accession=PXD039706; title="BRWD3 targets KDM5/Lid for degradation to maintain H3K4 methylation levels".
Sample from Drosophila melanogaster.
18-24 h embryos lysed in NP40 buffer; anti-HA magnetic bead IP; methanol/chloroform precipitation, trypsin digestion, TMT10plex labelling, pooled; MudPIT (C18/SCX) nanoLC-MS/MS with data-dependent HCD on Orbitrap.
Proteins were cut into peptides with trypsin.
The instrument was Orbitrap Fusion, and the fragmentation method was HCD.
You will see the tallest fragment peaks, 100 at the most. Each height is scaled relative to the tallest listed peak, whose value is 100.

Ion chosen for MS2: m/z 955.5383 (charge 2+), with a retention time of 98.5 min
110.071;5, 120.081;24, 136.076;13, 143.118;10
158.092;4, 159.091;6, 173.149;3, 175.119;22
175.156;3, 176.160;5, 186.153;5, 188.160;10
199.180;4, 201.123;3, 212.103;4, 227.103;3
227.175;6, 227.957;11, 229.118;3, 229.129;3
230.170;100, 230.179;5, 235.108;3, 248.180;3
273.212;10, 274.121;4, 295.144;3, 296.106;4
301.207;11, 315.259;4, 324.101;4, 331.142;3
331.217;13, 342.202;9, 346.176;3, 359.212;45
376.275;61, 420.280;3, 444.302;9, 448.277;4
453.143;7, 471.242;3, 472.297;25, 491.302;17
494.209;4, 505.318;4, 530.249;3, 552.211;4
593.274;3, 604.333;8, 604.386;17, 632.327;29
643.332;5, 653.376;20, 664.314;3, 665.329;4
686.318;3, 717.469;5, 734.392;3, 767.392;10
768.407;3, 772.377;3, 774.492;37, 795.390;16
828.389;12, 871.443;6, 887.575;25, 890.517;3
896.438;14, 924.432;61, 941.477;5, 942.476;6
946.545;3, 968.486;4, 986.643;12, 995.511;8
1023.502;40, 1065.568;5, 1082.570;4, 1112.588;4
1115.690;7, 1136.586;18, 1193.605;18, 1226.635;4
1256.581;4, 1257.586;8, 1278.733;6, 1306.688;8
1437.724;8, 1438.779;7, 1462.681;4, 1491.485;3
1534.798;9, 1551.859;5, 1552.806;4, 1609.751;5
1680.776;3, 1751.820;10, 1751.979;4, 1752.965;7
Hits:
1. (tmt)-EIC(cam)YEVLGLLDK(tmt), almost certain, 99%
Modified residues: a TMT 6/10/11-plex tag on the N-terminus, carbamidomethylation on C3 and a TMT 6/10/11-plex tag on K12 | Error: -0.8 ppm | Share of listed intensity explained: 66% | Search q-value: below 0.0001 | Precursor neutral mass: 1909.062 Da | Stretches of unproven order: none
What each peak is:
376.275 → y1
491.302 → y2
604.386 → y3
717.469 → y4
774.492 → y5
887.575 → y6
986.643 → y7
1115.690 → y8
1438.779 → y10
1551.859 → y11
359.212 → b1
472.297 → b2
632.327 → b3
795.390 → b4
924.432 → b5
1023.502 → b6
1136.586 → b7
1193.605 → b8
1306.688 → b9
1534.798 → b11
331.217 → a1
444.302 → a2
604.333 → a3
767.392 → a4
896.438 → a5
995.511 → a6
199.180 → int(LL-CO)
201.123 → int(EV-CO)
227.175 → int(LL)
229.118 → int(EV)
274.121 → int(IC(cam))
296.106 → int(C(cam)Y-CO)
324.101 → int(C(cam)Y)
342.202 → int(EVL)
453.143 → int(C(cam)YE)
552.211 → int(C(cam)YEV)
136.076 → imm Y
230.170 → intact tag